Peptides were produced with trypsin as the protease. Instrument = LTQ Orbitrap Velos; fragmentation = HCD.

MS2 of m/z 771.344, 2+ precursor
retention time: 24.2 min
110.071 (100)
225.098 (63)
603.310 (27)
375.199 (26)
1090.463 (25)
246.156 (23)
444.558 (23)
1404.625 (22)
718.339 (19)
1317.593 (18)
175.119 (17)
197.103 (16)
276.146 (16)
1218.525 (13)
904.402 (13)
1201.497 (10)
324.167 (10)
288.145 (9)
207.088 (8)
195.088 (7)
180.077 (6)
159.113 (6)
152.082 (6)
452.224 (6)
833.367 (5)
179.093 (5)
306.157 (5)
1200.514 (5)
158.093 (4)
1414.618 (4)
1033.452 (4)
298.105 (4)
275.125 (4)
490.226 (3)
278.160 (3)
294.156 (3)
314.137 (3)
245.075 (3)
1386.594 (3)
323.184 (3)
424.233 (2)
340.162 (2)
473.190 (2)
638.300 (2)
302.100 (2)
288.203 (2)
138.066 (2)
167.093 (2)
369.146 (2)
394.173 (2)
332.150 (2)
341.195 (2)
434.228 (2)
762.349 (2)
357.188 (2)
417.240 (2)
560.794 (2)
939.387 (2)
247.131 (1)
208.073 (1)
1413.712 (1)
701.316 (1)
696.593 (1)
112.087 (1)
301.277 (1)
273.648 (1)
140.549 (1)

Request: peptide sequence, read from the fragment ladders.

The precursor at m/z 771.344 with charge 2+ has a neutral mass of 1540.673 Da.

y ions: C-terminus first, starting mass water plus a proton (19.018):
y1 175.119: +156.101 = R
y2 246.156: +71.037 = A
y3 375.199: +129.043 = E
y4 490.226: +115.027 = D
y5 603.310: +113.084 = L/I
y6 718.339: +115.029 = D
y7 833.367: +115.028 = D
y8 904.402: +71.035 = A
y9 1033.452: +129.050 = E
y10 1090.463: +57.011 = G
y11 1218.525: +128.062 = Q
y12 1317.593: +99.068 = V
y13 1404.625: +87.032 = S
The gap from the last y ion to the whole peptide (MH+) is 137.06, which corresponds to H

With a proton (1.007) as the starting point, the b ladder from the N-terminus reads:
b2 225.098: +224.091 = a gap, perhaps H + S
b3 324.167: +99.069 = V
b4 452.224: +128.057 = Q
b ion 939.387: +487.163 = a gap (residues unknown)

The match is the peptide HSVQGEADDLDEAR. Its calculated mass is 1540.675 Da. Note that the steps do not separate L from I.

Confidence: 99%
Ions assigned: 110.071 (imm H) | 225.098 (b2) | 603.310 (y5) | 375.199 (y3) | 1090.463 (y10) | 246.156 (y2) | 1404.625 (y13) | 718.339 (y6) | 1317.593 (y12) | 175.119 (y1) | 197.103 (a2) | 1218.525 (y11) | 904.402 (y8) | 1201.497 (y11-NH3) | 324.167 (b3) | 207.088 (b2-H2O) | 452.224 (b4) | 833.367 (y7) | 306.157 (b3-H2O) | 1200.514 (y11-H2O) | 158.093 (y1-NH3) | 1033.452 (y9) | 490.226 (y4) | 245.075 (int(DE)) | 424.233 (a4) | 473.190 (int(DLDE)) | 302.100 (int(ADD)) | 357.188 (y3-H2O) | 939.387 (b9) | 701.316 (y6-NH3) | 112.087 (imm R-NH3)